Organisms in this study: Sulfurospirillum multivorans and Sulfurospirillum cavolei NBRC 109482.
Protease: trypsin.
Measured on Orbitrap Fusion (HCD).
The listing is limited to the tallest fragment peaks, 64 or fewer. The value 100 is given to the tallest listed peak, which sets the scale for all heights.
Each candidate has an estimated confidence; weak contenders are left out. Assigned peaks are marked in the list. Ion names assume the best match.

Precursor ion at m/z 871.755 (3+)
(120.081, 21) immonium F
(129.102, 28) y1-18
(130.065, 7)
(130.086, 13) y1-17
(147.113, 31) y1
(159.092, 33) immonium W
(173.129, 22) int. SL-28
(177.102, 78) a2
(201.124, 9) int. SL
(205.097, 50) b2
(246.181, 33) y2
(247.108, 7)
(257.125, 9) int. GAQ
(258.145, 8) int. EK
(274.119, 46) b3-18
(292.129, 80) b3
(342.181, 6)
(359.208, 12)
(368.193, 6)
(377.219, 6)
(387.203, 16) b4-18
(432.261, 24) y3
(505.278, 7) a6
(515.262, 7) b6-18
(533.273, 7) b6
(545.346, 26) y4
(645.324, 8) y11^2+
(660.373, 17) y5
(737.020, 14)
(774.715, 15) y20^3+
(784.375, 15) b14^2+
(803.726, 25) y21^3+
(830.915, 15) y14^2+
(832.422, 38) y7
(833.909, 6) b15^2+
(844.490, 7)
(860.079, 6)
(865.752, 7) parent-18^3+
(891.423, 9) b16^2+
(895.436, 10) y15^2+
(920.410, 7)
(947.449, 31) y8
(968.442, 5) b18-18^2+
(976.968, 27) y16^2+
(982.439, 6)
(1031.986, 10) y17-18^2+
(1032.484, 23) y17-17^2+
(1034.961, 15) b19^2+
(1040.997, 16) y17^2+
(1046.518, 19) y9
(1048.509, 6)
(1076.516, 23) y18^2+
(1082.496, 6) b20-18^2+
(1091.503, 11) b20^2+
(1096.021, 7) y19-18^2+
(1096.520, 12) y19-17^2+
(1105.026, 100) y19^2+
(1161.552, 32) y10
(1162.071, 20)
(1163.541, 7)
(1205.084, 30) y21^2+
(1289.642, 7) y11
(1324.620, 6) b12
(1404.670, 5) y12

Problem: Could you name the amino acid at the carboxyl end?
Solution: K, that is, lysine.

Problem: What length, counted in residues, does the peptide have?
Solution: Its length is 23 residues.

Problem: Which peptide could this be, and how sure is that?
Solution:
1. GFSLGAQYEKQDKDVDGDDLWVK, 0.99